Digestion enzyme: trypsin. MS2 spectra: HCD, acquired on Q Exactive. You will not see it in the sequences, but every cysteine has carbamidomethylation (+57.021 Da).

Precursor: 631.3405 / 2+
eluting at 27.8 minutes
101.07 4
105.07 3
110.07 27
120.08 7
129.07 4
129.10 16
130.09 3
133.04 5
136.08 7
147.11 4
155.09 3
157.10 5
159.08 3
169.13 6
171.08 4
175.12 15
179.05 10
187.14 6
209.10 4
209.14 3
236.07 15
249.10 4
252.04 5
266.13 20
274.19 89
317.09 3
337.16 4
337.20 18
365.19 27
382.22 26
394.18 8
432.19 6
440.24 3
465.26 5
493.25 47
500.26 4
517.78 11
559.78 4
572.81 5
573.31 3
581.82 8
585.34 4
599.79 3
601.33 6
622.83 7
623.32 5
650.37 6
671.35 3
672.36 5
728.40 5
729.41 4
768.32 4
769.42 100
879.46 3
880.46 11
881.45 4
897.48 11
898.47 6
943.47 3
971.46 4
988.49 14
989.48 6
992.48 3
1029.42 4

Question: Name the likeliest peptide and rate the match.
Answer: VGAHQPSPVDVR - 0.99

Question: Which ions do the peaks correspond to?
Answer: 175.12 [y_1], 274.19 [y_2], 585.34 [y_5], 769.42 [y_7], 897.48 [y_8], 517.78 [y_9++], 157.10 [b_2], 365.19 [b_4], 493.25 [b_5], 988.49 [b_10], 879.46 [y_8-H2O], 880.46 [y_8-NH3], 440.24 [y_8-H2O++], 971.46 [b_10-NH3], 129.10 [a_2], 337.20 [a_4], 465.26 [a_5], 622.83 [precursor-NH3++], 129.07 [internal GA], 209.10 [internal AH], 266.13 [internal HQ], 337.16 [internal AHQ], 394.18 [internal GAHQ], 101.07 [imm(Q)], 110.07 [imm(H)]